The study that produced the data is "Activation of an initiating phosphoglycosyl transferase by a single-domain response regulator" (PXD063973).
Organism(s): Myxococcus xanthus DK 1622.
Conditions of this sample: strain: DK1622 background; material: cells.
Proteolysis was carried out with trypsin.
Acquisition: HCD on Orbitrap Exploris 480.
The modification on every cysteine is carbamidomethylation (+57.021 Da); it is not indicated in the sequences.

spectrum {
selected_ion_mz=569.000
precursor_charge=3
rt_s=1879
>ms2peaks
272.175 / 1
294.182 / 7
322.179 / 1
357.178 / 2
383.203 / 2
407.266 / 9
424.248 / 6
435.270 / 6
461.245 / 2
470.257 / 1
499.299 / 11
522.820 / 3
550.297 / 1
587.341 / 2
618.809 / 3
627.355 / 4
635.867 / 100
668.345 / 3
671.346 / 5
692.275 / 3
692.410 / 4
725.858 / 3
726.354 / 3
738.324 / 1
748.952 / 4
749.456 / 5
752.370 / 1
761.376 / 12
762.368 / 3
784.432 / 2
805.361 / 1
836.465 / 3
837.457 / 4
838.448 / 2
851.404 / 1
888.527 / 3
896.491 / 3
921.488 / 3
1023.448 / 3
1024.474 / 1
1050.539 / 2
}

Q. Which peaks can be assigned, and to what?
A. y3 +IFR 435.270 | y4 +D 550.297 | y7 +PIK 888.527 | y8^2+ +R 522.820 | y9^2+ +E 587.341 | y12^2+ +LIP 748.952 | b3 +(pyro)-QPL 322.179 | b11^2+ 635.867 | b12^2+ +I 692.410 | b8-H2O 896.491 | b11-NH3^2+ 627.355 | a3 294.182 | int. PER 383.203 | y12^2+ 13C 749.456

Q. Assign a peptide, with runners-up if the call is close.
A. (pyro)-QPLIPERPIKDIFR (very high)
Likely also present: ALADVWEHLGDPVQR, charge 3, m/z 569.29; its peaks: y4 499.299 | y6 671.346 | y7 784.432 | y8 921.488 | y9 1050.539